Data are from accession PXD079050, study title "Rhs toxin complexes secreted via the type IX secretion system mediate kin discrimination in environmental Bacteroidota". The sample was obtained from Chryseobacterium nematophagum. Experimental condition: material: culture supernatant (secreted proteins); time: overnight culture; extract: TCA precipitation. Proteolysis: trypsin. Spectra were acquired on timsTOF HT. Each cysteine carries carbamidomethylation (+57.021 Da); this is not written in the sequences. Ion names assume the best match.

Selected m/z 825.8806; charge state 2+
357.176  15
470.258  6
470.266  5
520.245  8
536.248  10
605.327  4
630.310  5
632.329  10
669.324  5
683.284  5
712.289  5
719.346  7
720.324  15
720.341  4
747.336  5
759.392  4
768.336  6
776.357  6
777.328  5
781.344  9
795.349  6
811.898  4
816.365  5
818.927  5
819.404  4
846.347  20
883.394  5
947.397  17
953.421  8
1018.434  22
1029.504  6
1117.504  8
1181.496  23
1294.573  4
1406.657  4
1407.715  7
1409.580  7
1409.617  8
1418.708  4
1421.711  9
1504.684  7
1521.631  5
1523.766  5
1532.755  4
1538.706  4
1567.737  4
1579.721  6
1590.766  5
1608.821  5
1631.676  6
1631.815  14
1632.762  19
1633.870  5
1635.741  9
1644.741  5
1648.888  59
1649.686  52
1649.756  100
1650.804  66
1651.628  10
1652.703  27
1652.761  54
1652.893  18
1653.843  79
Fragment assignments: 357.176 b3, 470.258 b4, 536.248 y4, 683.284 y5, 846.347 y6, 883.394 y7-CH4SO, 947.397 y7, 1018.434 y8, 1117.504 y9-CH4SO, 1181.496 y9, 1294.573 y10, 1409.617 y11
Proposed sequence: IQDLYATYM[Oxidation]NM[Oxidation]QK, probability 90%
Calculated mass: 1649.7429 Da | Error: +2.3 ppm | Share of listed intensity explained: 16% | Cleavages seen: 8 of 12 | Precursor neutral mass: 1649.747 Da